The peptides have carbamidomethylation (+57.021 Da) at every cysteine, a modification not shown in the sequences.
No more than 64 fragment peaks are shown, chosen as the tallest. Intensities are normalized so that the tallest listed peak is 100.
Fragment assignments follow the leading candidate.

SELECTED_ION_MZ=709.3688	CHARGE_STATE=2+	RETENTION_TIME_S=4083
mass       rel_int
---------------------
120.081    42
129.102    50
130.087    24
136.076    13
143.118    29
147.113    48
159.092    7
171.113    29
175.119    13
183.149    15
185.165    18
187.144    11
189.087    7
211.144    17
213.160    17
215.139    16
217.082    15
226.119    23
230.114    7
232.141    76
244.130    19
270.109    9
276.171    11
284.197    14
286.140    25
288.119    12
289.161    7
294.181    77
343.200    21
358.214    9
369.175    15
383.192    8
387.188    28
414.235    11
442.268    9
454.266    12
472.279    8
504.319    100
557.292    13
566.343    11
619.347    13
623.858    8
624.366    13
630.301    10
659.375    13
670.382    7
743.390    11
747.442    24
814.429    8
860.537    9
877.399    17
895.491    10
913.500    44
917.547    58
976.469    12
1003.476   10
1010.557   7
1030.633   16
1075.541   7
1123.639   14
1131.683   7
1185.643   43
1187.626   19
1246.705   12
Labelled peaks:
175.119 y1
289.161 y2
877.399 y8
976.469 y9
1075.541 y10
244.130 b2
343.200 b3
442.268 b4
226.119 b2-H2O
Putative IDs:
* [Carbamyl]-TVVVVGTVTDDNR [35%]
* none of these [65%]

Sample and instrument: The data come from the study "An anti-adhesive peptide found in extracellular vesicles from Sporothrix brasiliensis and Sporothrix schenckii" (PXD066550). The sample material stems from Sporothrix sp. The peptides come from proteins digested with trypsin. Recorded with HCD fragmentation (instrument: Orbitrap Exploris 480).